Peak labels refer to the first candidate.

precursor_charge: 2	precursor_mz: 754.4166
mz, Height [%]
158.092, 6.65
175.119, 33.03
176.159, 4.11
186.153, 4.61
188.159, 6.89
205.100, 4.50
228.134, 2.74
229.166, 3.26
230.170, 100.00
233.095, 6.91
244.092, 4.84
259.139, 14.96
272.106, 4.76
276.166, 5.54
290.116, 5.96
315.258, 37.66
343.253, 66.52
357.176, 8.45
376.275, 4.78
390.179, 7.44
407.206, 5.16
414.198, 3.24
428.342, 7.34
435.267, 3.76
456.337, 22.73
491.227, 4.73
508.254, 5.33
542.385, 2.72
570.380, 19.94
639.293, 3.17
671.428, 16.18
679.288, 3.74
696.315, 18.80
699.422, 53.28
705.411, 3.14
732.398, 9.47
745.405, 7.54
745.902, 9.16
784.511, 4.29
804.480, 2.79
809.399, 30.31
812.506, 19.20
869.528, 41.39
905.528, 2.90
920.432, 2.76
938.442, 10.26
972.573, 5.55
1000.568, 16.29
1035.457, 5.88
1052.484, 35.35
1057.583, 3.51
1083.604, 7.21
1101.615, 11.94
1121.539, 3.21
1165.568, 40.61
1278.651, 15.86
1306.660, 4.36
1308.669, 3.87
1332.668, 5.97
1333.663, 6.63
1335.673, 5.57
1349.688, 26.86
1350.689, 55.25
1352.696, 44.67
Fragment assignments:
mz,ion
158.09,y(1)-17
175.12,y(1)
205.10,internal-MT-28
228.13,internal-IN
230.17,intact tag
233.10,internal-MT
244.09,internal-NE
259.14,y(2)-17
272.11,internal-GMT-18
276.17,y(2)
290.12,internal-GMT
315.26,a(1)
343.25,b(1)
357.18,internal-INE
390.18,y(3)-17
407.21,y(3)
414.20,internal-NEIG
428.34,a(2)
456.34,b(2)
491.23,y(4)-17
508.25,y(4)
542.39,a(3)
570.38,b(3)
639.29,y(5)
671.43,a(4)
679.29,y(6)-17
696.32,y(6)
699.42,b(4)
745.41,prec-18^2
745.90,prec-17^2
784.51,a(5)
809.40,y(7)
812.51,b(5)
869.53,b(6)
920.43,y(8)-18
938.44,y(8)
972.57,a(7)
1000.57,b(7)
1035.46,y(9)-17
1052.48,y(9)
1083.60,b(8)-18
1101.62,b(8)
1165.57,y(10)
Top hit: [+229.1629]-LINEIGMTMTR, probability 90%
Formula: C61[13C]4H115N16[15N]O19S2; Calculated mass: 1506.8101 Da; Mass error: +5.7 ppm; Backbone bonds with an ion: 10 of 10; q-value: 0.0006; Protein's organism: Drosophila melanogaster; Order taken from the database: none

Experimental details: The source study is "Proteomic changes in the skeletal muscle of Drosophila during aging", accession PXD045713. Sample origin: Drosophila melanogaster. Experimental condition: run type: fraction series; strain: w1118; material: thorax (skeletal muscle), male; mixed conditions: age 1 week and 8 weeks; fraction: 3. Protease: trypsin. Peptides were fragmented with HCD and the spectra were recorded on Orbitrap Fusion.